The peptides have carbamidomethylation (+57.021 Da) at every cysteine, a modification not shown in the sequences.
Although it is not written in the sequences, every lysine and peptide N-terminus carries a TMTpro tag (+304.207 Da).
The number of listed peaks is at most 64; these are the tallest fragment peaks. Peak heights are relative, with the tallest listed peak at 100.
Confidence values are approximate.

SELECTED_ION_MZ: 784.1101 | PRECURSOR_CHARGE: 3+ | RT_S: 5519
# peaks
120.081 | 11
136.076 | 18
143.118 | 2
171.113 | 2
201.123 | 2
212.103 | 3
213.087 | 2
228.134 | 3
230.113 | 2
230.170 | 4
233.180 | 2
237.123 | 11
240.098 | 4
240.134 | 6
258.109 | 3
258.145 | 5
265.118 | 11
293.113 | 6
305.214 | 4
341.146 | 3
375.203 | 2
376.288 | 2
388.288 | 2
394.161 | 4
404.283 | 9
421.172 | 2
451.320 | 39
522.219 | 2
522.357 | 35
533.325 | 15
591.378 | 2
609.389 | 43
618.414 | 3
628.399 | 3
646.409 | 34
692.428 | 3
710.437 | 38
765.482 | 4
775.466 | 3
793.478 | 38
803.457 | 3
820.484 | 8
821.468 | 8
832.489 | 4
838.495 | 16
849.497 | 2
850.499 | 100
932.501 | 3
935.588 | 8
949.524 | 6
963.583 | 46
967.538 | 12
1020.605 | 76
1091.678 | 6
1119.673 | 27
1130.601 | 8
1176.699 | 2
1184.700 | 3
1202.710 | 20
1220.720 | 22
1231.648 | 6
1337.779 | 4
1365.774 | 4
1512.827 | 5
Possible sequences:
  VELFGLGVTYEQTSAK [very high, 99%]
Formula: C95[13C]14H174N20[15N]4O32 | Calculated mass: 2349.3077 Da | Mass error: +0.3 ppm | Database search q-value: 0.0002 | Protein's organism: Rattus norvegicus
Fragment ions: 850.499 is b5+; 1020.605 is b7+; 963.583 is b6+; 609.389 is y3+; 451.320 is y1+; 793.478 is b4+; 710.437 is y4+; 522.357 is y2+; 646.409 is b3+; 1119.673 is b8+; 1220.720 is b9+; 1202.710 is b9-H2O+; 136.076 is imm Y; 838.495 is y5+; 533.325 is b2+; 967.538 is y6+; 237.123 is internal TY-CO; 120.081 is imm F; 265.118 is internal TY; 404.283 is b1+; 821.468 is y5-NH3+; 935.588 is a6+; 1130.601 is y7+; 820.484 is y5-H2O+; 240.134 is internal GVT-H2O; 949.524 is y6-H2O+; 1231.648 is y8+; 1091.678 is a8+; 293.113 is internal YE; 1512.827 is b11+; 258.145 is internal GVT; 832.489 is b5-H2O+; 240.098 is internal EQ-H2O; 765.482 is a4+; 305.214 is intact tag; 1365.774 is b10-H2O+; 394.161 is internal TYE; 212.103 is internal QT-H2O; 775.466 is b4-H2O+; 692.428 is y4-H2O+; 258.109 is internal EQ; 628.399 is b3-H2O+; 618.414 is a3+; 228.134 is internal GLG; 421.172 is internal YEQ; 201.123 is internal VT; 171.113 is internal GL; 230.113 is internal QT; 591.378 is y3-H2O+; 376.288 is a1+; 375.203 is internal FGLG; 522.219 is internal TYEQ; 143.118 is internal GL-CO

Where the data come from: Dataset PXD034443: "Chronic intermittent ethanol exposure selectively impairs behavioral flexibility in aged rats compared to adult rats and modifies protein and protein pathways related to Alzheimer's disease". The sample is from Rattus norvegicus. Sample conditions: material: hippocampus; time: young adult (8 weeks old at start); tmt mix: ethanol gavage and water gavage rats; fraction: 12. Digest: trypsin. Acquisition instrument: Q Exactive HF.